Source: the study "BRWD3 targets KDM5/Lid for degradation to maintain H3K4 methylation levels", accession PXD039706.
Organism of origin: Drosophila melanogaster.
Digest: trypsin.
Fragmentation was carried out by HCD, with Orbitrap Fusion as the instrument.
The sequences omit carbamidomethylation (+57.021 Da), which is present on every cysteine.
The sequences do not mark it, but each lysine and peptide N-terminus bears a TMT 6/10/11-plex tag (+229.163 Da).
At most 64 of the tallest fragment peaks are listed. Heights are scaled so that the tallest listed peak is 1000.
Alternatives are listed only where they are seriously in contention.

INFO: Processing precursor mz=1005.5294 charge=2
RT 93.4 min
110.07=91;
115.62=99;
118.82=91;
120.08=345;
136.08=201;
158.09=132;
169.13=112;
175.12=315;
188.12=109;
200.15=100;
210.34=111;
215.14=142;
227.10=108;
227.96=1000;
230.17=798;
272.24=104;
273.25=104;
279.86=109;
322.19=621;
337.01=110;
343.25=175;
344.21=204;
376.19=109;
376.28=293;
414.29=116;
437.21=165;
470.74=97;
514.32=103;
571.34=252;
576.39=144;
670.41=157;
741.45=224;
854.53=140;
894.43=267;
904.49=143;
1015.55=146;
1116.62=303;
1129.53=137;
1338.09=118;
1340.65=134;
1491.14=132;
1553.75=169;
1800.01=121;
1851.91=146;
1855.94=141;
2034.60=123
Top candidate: NLGGVALFDLTQDDFR [99%]
Molecular formula: C87[13C]4H141N22[15N]O28; Theoretical neutral mass: 2009.0421 Da; Precursor error: +1.1 ppm; Intensity explained: 49%; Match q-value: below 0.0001; From protein: Chitinase-like protein Idgf3 (Idgf3, Q8MLZ7); Taxon: Drosophila melanogaster; Residues the ladder does not order: F8-D9, L10-D13
Peak identities: {"175.12": "y1", "322.19": "y2", "437.21": "y3", "894.43": "y7", "1340.65": "y11", "1553.75": "y14", "344.21": "b1", "514.32": "b3", "571.34": "b4", "670.41": "b5", "741.45": "b6", "854.53": "b7", "1116.62": "b9", "158.09": "y1-NH3", "376.19": "internal LFD", "120.08": "F immonium", "230.17": "whole tag"}